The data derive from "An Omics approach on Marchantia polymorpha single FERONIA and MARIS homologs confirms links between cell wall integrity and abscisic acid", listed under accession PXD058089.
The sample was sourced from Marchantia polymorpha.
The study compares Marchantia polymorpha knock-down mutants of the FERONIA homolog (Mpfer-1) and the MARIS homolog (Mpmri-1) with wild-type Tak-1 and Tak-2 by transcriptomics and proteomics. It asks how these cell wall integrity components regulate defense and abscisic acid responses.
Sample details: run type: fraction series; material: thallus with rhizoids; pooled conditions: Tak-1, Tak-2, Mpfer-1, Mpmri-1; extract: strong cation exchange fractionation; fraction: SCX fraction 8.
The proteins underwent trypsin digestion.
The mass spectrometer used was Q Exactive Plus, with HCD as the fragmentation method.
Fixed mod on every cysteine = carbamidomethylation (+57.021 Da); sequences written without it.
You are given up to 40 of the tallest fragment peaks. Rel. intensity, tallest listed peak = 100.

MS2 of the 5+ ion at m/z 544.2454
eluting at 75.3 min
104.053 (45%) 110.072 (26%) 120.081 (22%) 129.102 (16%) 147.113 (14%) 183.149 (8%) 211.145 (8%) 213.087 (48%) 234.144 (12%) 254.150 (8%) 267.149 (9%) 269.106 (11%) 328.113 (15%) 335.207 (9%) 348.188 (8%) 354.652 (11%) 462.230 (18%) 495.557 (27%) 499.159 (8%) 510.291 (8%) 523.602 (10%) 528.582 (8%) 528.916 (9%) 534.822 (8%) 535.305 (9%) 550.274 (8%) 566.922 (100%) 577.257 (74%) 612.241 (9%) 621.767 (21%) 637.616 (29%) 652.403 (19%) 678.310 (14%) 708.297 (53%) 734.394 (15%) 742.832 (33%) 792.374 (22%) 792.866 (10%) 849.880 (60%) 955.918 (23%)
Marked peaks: [(104.053, "imm M"), (110.072, "imm H"), (129.102, "y1-H2O"), (147.113, "y1"), (213.087, "internal-DP"), (234.144, "y2"), (269.106, "b2"), (328.113, "internal-DPD"), (348.188, "y3"), (354.652, "y6 2+"), (462.230, "y4"), (495.557, "b13 3+"), (499.159, "b4"), (528.582, "b14 3+"), (528.916, "b14 3+ isotope"), (566.922, "b15 3+"), (577.257, "y5"), (612.241, "b5"), (621.767, "b11 2+"), (637.616, "b17 3+"), (678.310, "b12 2+"), (708.297, "y6"), (742.832, "b13 2+"), (849.880, "b15 2+"), (955.918, "b17 2+")]
Top hit: HMDDLVGHAEHLEVDPDVMDNNSK
Posterior probability: 99%
Modified residues: none; Elemental formula: C112H173N33O42S2; Theoretical neutral mass: 2716.1857 Da; Share of listed intensity explained: 80%; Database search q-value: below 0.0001; Source protein: glutamate synthase (NADH) (Mp_1g25420, A0AAF6AU64); Residues: 1344-1367; Stretches of unproven order: H1-M2, V6-H11, P16-D17